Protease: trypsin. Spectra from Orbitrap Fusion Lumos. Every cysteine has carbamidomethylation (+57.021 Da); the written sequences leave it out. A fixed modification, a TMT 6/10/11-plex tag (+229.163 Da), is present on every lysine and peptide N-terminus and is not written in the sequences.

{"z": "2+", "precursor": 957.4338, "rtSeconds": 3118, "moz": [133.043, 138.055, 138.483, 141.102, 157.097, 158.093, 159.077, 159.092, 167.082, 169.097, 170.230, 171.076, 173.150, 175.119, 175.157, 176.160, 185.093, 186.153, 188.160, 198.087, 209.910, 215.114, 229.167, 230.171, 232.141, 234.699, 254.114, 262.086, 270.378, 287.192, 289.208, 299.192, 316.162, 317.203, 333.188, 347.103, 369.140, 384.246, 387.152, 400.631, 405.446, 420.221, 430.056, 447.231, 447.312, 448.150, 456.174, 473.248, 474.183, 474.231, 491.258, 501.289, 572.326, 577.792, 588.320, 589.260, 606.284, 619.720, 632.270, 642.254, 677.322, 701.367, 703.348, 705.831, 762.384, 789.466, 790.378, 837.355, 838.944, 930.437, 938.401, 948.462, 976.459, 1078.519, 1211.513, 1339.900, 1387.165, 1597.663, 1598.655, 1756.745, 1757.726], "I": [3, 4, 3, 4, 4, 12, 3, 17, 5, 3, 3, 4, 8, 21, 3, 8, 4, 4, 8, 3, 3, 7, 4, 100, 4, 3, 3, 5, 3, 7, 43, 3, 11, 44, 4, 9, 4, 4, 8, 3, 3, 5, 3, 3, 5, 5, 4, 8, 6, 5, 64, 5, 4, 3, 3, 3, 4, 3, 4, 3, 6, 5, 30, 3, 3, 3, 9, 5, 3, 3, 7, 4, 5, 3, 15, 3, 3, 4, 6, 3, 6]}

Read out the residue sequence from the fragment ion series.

From precursor m/z 957.4338 and charge 2+, the neutral mass comes to 1912.853 Da.

Take water plus a proton (19.018) as the start and read the y series from the C-terminus:
y1 175.119: +156.101 = R
y2 232.141: +57.022 = G
y3 333.188: +101.047 = T
y4 420.221: +87.033 = S
y5 491.258: +71.037 = A
y6 606.284: +115.026 = D
y7 677.322: +71.038 = A
y8 837.355: +160.033 = C(+57.02)
y9 938.401: +101.046 = T
y11 1211.513: +273.112 = a gap that could be C(+57.02) + L/I, or S + W
y 1597.663: +386.150 = unidentified residues
The gap from the last y ion to the whole peptide (MH+) is 316.20, which corresponds to S with the terminal +229.16

The b series goes from the N-terminus, and its starting value is a proton (1.007):
b1 317.203: +316.196 = S with the terminal +229.16
b3 501.289: +184.086 = a gap that could be P + S
b4 588.320: +87.031 = S
b5 703.348: +115.028 = D
b6 790.378: +87.030 = S
b7 976.459: +186.081 = W

Result: S<gap 184.086>SDSWTCADASTGR, incomplete where a mass is shown.

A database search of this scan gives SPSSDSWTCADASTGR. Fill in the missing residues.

184.086 = PS (calculated 184.085)
The whole peptide comes to 1912.842 Da, against 1912.853 measured.

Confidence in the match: 99%
Explained peaks: 175.119 y1, 232.141 y2, 333.188 y3, 420.221 y4, 491.258 y5, 606.284 y6, 677.322 y7, 837.355 y8, 938.401 y9, 1211.513 y11, 1597.663 y15, 317.203 b1, 501.289 b3, 588.320 b4, 703.348 b5, 790.378 b6, 976.459 b7, 158.093 y1-NH3, 215.114 y2-NH3, 316.162 y3-NH3, 473.248 y5-H2O, 474.231 y5-NH3, 589.260 y6-NH3, 289.208 a1, 762.384 a6, 948.462 a7, 157.097 internal PS-CO, 159.077 internal AS, 167.082 internal PS-H2O, 185.093 internal PS, 262.086 internal TC, 347.103 internal CAD, 387.152 internal PSSD, 448.150 internal TCAD, 474.183 internal PSSDS, 133.043 immonium C(cam), 159.092 immonium W, 230.171 whole tag, 1598.655 y15 isotope